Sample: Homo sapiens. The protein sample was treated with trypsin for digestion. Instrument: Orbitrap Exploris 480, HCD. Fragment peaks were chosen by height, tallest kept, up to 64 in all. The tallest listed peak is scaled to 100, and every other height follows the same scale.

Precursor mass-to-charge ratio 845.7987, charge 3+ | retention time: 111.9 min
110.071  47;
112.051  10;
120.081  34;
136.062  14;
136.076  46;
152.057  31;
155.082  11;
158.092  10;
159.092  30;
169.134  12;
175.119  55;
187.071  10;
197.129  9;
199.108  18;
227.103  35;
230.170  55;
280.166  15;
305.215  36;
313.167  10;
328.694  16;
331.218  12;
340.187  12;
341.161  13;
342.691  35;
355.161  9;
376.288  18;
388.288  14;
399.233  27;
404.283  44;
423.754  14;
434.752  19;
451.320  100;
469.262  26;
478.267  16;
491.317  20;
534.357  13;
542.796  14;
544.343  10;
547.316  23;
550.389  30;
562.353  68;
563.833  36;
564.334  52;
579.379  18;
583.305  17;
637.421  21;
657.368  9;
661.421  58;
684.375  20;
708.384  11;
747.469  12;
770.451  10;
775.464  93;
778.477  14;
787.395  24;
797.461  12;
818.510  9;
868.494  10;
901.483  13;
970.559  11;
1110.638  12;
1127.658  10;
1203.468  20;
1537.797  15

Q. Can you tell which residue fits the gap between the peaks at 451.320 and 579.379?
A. The residue mass of glutamine (Q) is 128.059, which matches the gap of 128.059.

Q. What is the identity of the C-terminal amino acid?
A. The residue is lysine (K).

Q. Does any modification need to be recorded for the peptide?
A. Yes. Modification(s): a TMTpro tag on the N-terminus and a TMTpro tag on K17.

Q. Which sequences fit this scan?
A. (tmtpro)-NQHLASFPGWLAMAQQK(tmtpro)
Est. probability: 99%

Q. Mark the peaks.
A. 451.32: y1, 562.35: y2-NH3, 110.07: imm H, 305.22: cleaved tag, 342.69: b3²⁺, 120.08: imm F, 159.09: imm W, 399.23: b4²⁺, 469.26: b6-H2O²⁺, 547.32: b2, 684.38: b3, 434.75: b5²⁺, 579.38: y2, 478.27: b6²⁺, 542.80: b7-H2O²⁺, 778.48: y4, 341.16: int. PGW, 797.46: b4, 868.49: b5